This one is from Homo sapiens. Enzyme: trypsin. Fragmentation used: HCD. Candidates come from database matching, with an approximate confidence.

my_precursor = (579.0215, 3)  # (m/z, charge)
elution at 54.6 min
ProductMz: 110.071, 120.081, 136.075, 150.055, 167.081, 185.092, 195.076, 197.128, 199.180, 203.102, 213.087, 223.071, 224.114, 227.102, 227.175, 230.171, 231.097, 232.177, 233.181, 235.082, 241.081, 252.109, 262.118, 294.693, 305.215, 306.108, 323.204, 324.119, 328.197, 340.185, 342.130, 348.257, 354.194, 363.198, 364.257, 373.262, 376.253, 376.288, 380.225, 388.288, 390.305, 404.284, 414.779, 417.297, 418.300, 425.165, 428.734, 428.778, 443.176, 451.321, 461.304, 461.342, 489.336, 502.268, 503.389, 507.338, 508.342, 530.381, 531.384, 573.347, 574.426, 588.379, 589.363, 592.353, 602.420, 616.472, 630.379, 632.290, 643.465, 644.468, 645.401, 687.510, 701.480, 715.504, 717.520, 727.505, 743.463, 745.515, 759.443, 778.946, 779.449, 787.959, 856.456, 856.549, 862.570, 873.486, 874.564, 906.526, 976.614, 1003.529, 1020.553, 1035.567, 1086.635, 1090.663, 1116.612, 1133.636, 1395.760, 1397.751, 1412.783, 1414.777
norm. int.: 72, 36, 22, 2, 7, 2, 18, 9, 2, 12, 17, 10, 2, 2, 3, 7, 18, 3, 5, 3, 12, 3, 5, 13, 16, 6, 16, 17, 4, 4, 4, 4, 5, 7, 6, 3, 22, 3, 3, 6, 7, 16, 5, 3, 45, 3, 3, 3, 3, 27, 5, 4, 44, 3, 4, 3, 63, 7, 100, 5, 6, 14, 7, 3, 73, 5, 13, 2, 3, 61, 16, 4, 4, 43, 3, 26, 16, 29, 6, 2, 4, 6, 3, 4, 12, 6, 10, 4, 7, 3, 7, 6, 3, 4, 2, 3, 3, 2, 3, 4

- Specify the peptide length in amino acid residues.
  Residues: 10.

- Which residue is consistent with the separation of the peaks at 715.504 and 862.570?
  Observed 147.066, residue mass 147.068, matched to phenylalanine (F).

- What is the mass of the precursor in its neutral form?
  Evaluating 3 × (m/z − 1.00728) gives 1734.043 Da.

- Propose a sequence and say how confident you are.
  [+304.2071]-AILIFNNHGK[+304.2071] [0.99]

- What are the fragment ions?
  602.420 -> b3, 110.071 -> imm(H), 508.342 -> y2, 489.336 -> b2, 715.504 -> b4, 120.081 -> imm(F), 451.321 -> y1, 376.253 -> b1, 645.401 -> y3, 323.204 -> y3^2, 305.215 -> tag ion, 862.570 -> b5, 976.614 -> b6, 1020.553 -> y6, 873.486 -> y5, 574.426 -> a3, 759.443 -> y4, 573.347 -> precursor-NH3^3, 262.118 -> int. FN, 348.257 -> a1, 1090.663 -> b7, 687.510 -> a4, 461.342 -> a2, 856.456 -> y5-NH3, 252.109 -> int. NH, 380.225 -> y4^2, 227.175 -> int. IL, 1003.529 -> y6-NH3, 428.734 -> y5-NH3^2, 1133.636 -> y7, 502.268 -> y6-NH3^2, 199.180 -> int. IL-CO, 224.114 -> int. NH-CO, 1116.612 -> y7-NH3

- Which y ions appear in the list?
  y1, y2, y3, y4, y5, y6 and y7.

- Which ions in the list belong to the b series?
  b1, b2, b3, b4, b5, b6 and b7.